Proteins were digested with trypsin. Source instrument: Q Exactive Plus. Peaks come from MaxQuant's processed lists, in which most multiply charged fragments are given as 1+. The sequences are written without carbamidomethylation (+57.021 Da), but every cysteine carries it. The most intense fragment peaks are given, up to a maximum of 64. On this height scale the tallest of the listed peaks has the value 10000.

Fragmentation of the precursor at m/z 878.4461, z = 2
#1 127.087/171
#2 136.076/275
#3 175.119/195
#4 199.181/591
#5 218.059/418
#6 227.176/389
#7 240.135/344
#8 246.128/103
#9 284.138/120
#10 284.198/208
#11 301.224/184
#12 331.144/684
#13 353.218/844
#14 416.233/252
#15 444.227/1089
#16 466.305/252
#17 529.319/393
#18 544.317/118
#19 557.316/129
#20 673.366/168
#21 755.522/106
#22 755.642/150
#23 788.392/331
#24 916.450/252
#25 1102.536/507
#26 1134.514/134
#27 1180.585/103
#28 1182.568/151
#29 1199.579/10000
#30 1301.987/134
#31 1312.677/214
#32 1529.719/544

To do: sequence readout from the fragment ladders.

Precursor m/z 878.4461 at 2+ works out to 1754.878 Da neutral mass.

y ions: C-terminus first, starting mass water plus a proton (19.018):
y1 175.119: +156.101 = R
y? 544.317: +369.198 = a stretch of undetermined residues
y? 673.366: +129.049 = E
y? 788.392: +115.026 = D
y? 916.450: +128.058 = Q
y? 1102.536: +186.086 = W
y? 1199.579: +97.043 = P
y? 1312.677: +113.098 = L/I
y? 1529.719: +217.042 = a gap that could be C(+57.02) + G
How far from the last y ion to MH+? 226.17 = a gap consistent with L/I + L/I

b series, N-terminal residue first, counted from a proton (1.007):
b2 227.176: +226.169 = a gap consistent with L/I + L/I
b3 284.198: +57.022 = G
b4 444.227: +160.029 = C(+57.02)
b5 557.316: +113.089 = L/I

Result: <gap 226.169>GCLPWQDE<gap 369.198>R, incomplete where a mass is shown. Any L could be I.

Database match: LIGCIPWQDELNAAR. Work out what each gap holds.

LI weighs 226.168, for the gap of 226.169.
LNAA weighs 369.201, for the gap of 369.198.
The peptide's calculated mass is 1754.877 Da.

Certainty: high, 99%
Interpreted peaks:
1199.58: y10
444.23: b4
331.14: int. IGC
199.18: a2
1529.72: y13
1102.54: y9
218.06: int. GC
529.32: a5
227.18: b2
788.39: y7
416.23: a4
916.45: y8
1312.68: y11
284.20: b3
175.12: y1
673.37: y6
1182.57: y10-NH3
557.32: b5
284.14: int. PW
544.32: y5